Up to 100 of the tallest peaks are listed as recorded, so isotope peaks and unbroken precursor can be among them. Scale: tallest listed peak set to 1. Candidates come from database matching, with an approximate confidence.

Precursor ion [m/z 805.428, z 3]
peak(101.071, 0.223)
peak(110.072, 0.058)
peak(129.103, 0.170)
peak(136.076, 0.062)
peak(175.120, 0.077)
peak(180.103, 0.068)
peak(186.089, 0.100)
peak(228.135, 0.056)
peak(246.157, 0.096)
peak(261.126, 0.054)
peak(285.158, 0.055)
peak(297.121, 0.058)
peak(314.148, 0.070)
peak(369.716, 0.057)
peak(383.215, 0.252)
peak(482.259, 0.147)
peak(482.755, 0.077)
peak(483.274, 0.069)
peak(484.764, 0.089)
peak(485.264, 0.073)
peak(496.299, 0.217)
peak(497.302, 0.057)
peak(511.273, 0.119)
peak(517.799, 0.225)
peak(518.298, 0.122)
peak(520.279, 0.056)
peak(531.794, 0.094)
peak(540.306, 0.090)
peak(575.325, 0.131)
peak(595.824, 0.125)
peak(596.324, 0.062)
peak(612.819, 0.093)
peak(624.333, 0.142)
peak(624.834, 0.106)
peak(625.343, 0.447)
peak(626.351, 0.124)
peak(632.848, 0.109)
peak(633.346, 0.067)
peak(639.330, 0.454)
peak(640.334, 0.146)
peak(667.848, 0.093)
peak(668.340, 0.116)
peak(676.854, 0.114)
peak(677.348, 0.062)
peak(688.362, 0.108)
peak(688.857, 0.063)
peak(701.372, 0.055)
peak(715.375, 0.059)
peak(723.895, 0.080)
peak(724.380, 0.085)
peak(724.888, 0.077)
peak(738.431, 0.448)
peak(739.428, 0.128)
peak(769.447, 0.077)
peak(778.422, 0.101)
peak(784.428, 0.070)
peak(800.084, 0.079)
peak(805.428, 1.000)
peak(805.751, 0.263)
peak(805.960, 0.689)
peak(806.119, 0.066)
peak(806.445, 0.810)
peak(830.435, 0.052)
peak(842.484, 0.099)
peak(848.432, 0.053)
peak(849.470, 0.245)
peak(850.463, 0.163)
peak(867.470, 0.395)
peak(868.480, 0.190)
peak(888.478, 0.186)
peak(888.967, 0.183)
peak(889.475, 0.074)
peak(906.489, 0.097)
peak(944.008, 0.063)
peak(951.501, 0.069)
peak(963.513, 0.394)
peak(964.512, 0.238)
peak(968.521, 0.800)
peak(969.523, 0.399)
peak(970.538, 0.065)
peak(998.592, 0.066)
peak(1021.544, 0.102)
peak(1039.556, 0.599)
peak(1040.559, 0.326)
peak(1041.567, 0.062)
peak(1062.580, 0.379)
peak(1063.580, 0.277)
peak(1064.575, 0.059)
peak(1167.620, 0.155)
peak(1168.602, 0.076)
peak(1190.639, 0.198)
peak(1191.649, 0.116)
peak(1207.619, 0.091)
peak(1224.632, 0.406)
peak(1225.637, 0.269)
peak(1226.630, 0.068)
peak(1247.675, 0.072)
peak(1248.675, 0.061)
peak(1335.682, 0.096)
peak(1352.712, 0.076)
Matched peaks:
175.120,y1+ +R
246.157,y2+ +A
383.215,y3+ +H
496.299,y4+ +I
625.343,y5+ +E
738.431,y6+ +I
369.716,y6++
867.470,y7+ +E
968.521,y8+ +T
484.764,y8++
1039.556,y9+ +A
520.279,y9++
1167.620,y10+ +Q
1224.632,y11+ +G
612.819,y11++
1352.712,y12+ +Q
676.854,y12++
888.478,y17++
261.126,b2+ +IM(ox)
511.273,b4+ +LH
639.330,b5+ +Q
849.470,b7+ +PL
906.489,b8+ +G
963.513,b9+ +G
482.259,b9++
1062.580,b10+ +V
531.794,b10++
1190.639,b11+ +Q
595.824,b11++
1247.675,b12+ +G
624.333,b12++
688.362,b13++ +Q
951.501,y8-NH3+
1021.544,y9-H2O+
1207.619,y11-NH3+
1335.682,y12-NH3+
667.848,y12-H2O++
668.340,y12-NH3++
715.375,b14-NH3++
483.274,a4+
805.428,prec+++
186.089,int. QG
228.135,int. VQ
285.158,int. GVQ
314.148,int. QGQ
485.264,int. EIEI
101.071,immonium Q
110.072,immonium H
497.302,y4+ 13C
596.324,b11++ 13C
624.834,b12++ 13C
626.351,y5+ 13C
640.334,b5+ 13C
688.857,b13++ 13C
739.428,y6+ 13C
868.480,y7+ 13C
964.512,b9+ 13C
969.523,y8+ 13C
1040.559,y9+ 13C
1041.567,y9+ 13C2
1063.580,b10+ 13C
1064.575,b10+ 13C2
1191.649,b11+ 13C
1225.637,y11+ 13C
1226.630,y11+ 13C2
1248.675,b12+ 13C
Top candidate: IM(ox)LHQPLGGVQGQATEIEIHAR
ID confidence: firm
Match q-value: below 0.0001 | Residues the ladder does not order: I1-M2, L3-H4, P6-L7

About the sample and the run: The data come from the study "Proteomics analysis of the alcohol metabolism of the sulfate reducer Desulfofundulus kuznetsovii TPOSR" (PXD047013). Sampled organism(s): Desulfofundulus sp. TPOSR. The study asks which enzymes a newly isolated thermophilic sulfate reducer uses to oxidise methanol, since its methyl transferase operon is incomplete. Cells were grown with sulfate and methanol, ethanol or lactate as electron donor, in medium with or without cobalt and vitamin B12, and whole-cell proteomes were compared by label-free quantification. Conditions of this sample: strain: TPOSR (DSM 110707); genome: GCF_011393055.1; material: cells; treatment: lactate (20 mM) as electron donor; time: mid-exponential phase. The protease here was trypsin. MS instrument: Orbitrap Exploris 480 | fragmentation: HCD.